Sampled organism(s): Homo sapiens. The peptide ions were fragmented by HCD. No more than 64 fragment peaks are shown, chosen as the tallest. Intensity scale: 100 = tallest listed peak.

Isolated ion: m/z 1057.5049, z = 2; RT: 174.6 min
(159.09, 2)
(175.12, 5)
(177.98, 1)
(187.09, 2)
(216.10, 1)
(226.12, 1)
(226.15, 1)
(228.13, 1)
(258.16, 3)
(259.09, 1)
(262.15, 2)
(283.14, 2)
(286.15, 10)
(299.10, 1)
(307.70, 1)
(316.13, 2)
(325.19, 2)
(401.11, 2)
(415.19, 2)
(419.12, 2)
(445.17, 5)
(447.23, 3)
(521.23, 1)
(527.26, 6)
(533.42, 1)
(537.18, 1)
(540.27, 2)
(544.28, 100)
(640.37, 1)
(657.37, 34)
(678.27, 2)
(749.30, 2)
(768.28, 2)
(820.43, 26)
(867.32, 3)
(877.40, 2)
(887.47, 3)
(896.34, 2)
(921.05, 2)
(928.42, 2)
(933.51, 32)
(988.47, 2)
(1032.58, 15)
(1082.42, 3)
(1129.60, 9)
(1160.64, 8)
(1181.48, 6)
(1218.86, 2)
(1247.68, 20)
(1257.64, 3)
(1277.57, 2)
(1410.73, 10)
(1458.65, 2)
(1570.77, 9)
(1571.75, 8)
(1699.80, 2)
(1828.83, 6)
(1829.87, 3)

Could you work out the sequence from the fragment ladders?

The uncharged mass of the precursor at m/z 1057.5049 (2+) is 2112.995 Da.

y series read C-terminus first; origin at water plus a proton (19.018):
y1 175.12: +156.10 = R
y2 262.15: +87.03 = S
y4 447.23: +185.08 = tentatively A + N, or G + Q, order unknown
y5 544.28: +97.05 = P
y6 657.37: +113.09 = L/I
y7 820.43: +163.06 = Y
y8 933.51: +113.08 = L/I
y9 1032.58: +99.07 = V
y10 1160.64: +128.06 = Q
y11 1247.68: +87.04 = S
y12 1410.73: +163.05 = Y
y13 1570.77: +160.04 = C(+57.02)
y14 1699.80: +129.03 = E
y15 1828.83: +129.03 = E
From the final y ion to the whole peptide (MH+): 285.17 = an open gap

We read the b series from the N-terminus, starting from a proton (1.007):
b2 286.15: +285.14 = tentatively E + R, or V + W, order unknown
b3 415.19: +129.04 = E
b? 867.32: +452.13 = an open gap
b? 1082.42: +215.10 = tentatively N + T, or Q + S, order unknown
b? 1181.48: +99.06 = V

Partial sequence: <285.14>EEC[Carbamidomethyl]YSQVLYLP<185.08>SR. Read L as L or I.

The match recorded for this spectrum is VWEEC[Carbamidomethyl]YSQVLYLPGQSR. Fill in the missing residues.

285.14: VW, 285.148 by calculation
185.08: GQ, 185.080 by calculation
Its calculated mass is 2112.994 Da, and the precursor gives 2112.995.

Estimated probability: 99%
Annotated peaks:
* 159.09 = immonium W
* 175.12 = y1
* 216.10 = int(SQ)
* 228.13 = int(QV)
* 258.16 = a2
* 259.09 = int(EE)
* 262.15 = y2
* 283.14 = int(PGQ)
* 286.15 = b2
* 316.13 = int(WE)
* 401.11 = int(EEC[Carbamidomethyl]-H2O)
* 415.19 = b3
* 419.12 = int(EEC[Carbamidomethyl])
* 445.17 = int(WEE)
* 447.23 = y4
* 527.26 = y5-NH3
* 544.28 = y5
* 657.37 = y6
* 820.43 = y7
* 867.32 = b6
* 933.51 = y8
* 1032.58 = y9
* 1082.42 = b8
* 1160.64 = y10
* 1181.48 = b9
* 1247.68 = y11
* 1410.73 = y12
* 1570.77 = y13
* 1699.80 = y14
* 1828.83 = y15